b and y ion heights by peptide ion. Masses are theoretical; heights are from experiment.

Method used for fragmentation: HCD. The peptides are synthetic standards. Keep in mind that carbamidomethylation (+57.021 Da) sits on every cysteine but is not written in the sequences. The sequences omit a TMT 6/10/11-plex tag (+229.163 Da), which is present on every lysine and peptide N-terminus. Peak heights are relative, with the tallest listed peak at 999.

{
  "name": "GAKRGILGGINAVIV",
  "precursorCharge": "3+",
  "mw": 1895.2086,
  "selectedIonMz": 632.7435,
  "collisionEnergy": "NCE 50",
  "MZ": [118.086, 231.170, 287.192, 330.239, 358.229, 436.298, 464.808, 521.350, 577.892, 606.403, 634.914, 685.424, 691.456, 748.477, 770.001, 783.996, 871.588, 1181.736, 1268.820, 1538.994],
  "y": [70, 270, 50, 40, 40, 110, 60, 60, 80, 170, 999, 40, 250, 879, 170, 30, 20, 20, 50, 30],
  "label": ["y1", "y2", "b1", "y3", "b2", "b4(2+)", "b5(2+)", "b6(2+)", "b7(2+)", "b8(2+)", "b9(2+)", "y7", "b10(2+)", "b11(2+)", "y13(2+)", "b12(2+)", "b4", "y12", "b9", "y13"]
}

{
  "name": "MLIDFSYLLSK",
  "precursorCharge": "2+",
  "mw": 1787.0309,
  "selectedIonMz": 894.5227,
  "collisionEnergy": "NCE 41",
  "MZ": [361.211, 376.276, 463.308, 474.295, 576.392, 587.379, 689.476, 702.406, 849.474, 852.539, 936.506, 939.571, 1086.640, 1099.570, 1201.667, 1212.654, 1314.751, 1325.738, 1427.835],
  "y": [999, 320, 490, 749, 280, 260, 180, 869, 200, 110, 310, 120, 120, 150, 100, 110, 50, 30, 20],
  "label": ["b1", "y1", "y2", "b2", "y3", "b3", "y4", "b4", "b5", "y5", "b6", "y6", "y7", "b7", "y8", "b8", "y9", "b9", "y10"]
}

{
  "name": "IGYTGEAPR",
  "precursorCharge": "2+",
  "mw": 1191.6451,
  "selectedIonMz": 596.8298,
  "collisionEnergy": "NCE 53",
  "MZ": [175.119, 272.172, 343.209, 343.254, 400.276, 472.251, 529.273, 563.339, 630.321, 664.387, 721.408, 850.451],
  "y": [999, 508, 410, 459, 753, 33, 98, 377, 49, 180, 246, 98],
  "label": ["y1", "y2", "y3", "b1", "b2", "y4", "y5", "b3", "y6", "b4", "b5", "b6"]
}

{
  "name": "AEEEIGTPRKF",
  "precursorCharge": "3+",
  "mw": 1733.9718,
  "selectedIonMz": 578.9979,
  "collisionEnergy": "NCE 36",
  "MZ": [166.086, 301.207, 388.753, 430.250, 439.276, 467.787, 523.344, 524.329, 559.292, 588.851, 606.825, 653.372, 688.335, 717.893, 776.498, 801.419, 858.441, 934.567, 959.488, 1047.651, 1176.694],
  "y": [20, 110, 120, 150, 30, 40, 170, 500, 310, 150, 90, 150, 999, 190, 50, 180, 300, 100, 120, 40, 30],
  "label": ["y1", "b1", "y4(2+)", "b2", "y5(2+)", "y6(2+)", "y2", "y7(2+)", "b3", "y8(2+)", "b9(2+)", "y9(2+)", "b4", "y10(2+)", "y4", "b5", "b6", "y6", "b7", "y7", "y8"]
}

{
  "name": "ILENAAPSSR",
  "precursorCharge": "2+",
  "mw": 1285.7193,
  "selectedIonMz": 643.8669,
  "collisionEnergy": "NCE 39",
  "MZ": [175.119, 262.151, 343.254, 349.183, 446.236, 456.338, 517.273, 585.381, 588.310, 699.424, 702.353, 770.461, 831.396, 841.498, 944.480, 1025.583],
  "y": [589, 100, 999, 40, 420, 400, 200, 440, 190, 529, 490, 669, 330, 649, 729, 30],
  "label": ["y1", "y2", "b1", "y3", "y4", "b2", "y5", "b3", "y6", "b4", "y7", "b5", "y8", "b6", "y9", "b8"]
}